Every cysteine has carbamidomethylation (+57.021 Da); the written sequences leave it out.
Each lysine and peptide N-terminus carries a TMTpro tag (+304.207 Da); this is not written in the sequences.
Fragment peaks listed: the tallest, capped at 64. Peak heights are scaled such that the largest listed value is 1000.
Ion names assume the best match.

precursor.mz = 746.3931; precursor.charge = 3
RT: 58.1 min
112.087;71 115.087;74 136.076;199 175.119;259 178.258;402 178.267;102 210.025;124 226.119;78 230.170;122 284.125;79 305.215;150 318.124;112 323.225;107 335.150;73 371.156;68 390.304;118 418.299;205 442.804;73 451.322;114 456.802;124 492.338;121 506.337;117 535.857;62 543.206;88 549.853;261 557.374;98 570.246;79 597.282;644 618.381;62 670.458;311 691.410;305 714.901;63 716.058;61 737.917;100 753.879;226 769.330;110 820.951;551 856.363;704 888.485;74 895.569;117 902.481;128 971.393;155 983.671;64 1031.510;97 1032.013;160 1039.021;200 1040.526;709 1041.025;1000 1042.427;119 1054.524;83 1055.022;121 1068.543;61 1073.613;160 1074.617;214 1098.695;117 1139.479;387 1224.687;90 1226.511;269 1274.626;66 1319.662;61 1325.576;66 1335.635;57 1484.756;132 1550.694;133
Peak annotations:
175.119	y1+
335.150	y2+
597.282	y4+
769.330	y6+
856.363	y7+
971.393	y8+
1042.427	y9+
1139.479	y10+
570.246	y10++
1226.511	y11+
1325.576	y12+
1550.694	y14+
418.299	b1+
456.802	b5++
506.337	b6++
1098.695	b7+
549.853	b7++
691.410	b10++
820.951	b13++
902.481	b14++
318.124	y2-NH3+
557.374	b2-NH3+
670.458	b3-NH3+
895.569	b5-NH3+
390.304	a1+
226.119	int(PQ)
284.125	int(PAD)
371.156	int(SPAD)
543.206	int(PADSGD)
112.087	immonium R-NH3
136.076	immonium Y
305.215	tag ion
Suggested sequence: LRLPQVSPADSGDYVCR
ID confidence: 99%
Competing matches: none in contention
Modified residues: only the fixed ones | Precursor error: -0.9 ppm | Bond coverage: 13 of 16 | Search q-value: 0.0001 | Protein: Basement membrane-specific heparan sulfate proteoglycan core protein (Hspg2, E9PZ16) | Neutral mass: 2236.157 Da

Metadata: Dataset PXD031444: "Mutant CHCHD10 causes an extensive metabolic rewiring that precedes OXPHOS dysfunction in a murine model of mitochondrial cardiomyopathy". Origin (species): Mus musculus. Sample conditions: material: heart. Enzymatic digestion was performed using trypsin. The instrument was Orbitrap Fusion Lumos, and the fragmentation method was HCD.